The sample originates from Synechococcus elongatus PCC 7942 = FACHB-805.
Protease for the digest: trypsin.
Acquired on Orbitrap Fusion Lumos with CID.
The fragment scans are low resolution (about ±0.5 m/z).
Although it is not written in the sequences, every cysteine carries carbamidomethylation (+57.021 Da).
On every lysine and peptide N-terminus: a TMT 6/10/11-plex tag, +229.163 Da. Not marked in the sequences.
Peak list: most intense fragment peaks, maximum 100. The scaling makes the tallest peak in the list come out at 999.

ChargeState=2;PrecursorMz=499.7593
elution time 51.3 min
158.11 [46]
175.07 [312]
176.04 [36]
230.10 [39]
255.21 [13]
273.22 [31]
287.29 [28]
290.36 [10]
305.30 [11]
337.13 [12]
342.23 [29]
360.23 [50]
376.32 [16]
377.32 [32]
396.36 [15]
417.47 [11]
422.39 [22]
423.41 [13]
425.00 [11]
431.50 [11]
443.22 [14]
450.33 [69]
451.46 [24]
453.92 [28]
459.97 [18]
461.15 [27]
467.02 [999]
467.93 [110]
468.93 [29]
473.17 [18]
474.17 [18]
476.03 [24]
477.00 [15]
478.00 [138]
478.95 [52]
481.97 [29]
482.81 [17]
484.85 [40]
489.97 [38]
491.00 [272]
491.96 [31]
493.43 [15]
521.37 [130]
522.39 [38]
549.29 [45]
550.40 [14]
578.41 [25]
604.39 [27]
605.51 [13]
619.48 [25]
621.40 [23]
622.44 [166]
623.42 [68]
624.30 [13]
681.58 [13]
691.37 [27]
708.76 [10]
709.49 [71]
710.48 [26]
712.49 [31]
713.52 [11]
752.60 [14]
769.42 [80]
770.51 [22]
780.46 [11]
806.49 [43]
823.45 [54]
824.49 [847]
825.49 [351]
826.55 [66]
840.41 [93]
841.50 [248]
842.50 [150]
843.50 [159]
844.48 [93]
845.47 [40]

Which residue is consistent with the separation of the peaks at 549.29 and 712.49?
The step is 163.20; tyrosine (Y) has residue mass 163.06 and matches it.

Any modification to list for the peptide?
No modifications to list.

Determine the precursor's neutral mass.
(m/z − 1.00728) × 2 = 997.504 Da.

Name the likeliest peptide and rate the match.
1) GYATSDR (0.99)

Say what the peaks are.
y1 at 175.07, y3 at 377.32, y5 at 549.29, y6 at 712.49, b1 at 287.29, b2 at 450.33, b3 at 521.37, b4 at 622.44, b5 at 709.49, b6 at 824.49, y1-NH3 at 158.11, y2-NH3 at 273.22, y3-NH3 at 360.23, b4-H2O at 604.39, b5-H2O at 691.37, b6-H2O at 806.49, a2 at 422.39, parent-H2O++ at 491.00, b2 iso1 at 451.46, b3 iso1 at 522.39, y5 iso1 at 550.40, b4-H2O iso1 at 605.51, b4 iso1 at 623.42, b5 iso1 at 710.48, y6 iso1 at 713.52, b6 iso1 at 825.49

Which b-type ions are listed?
b1, b2, b3, b4, b5 and b6.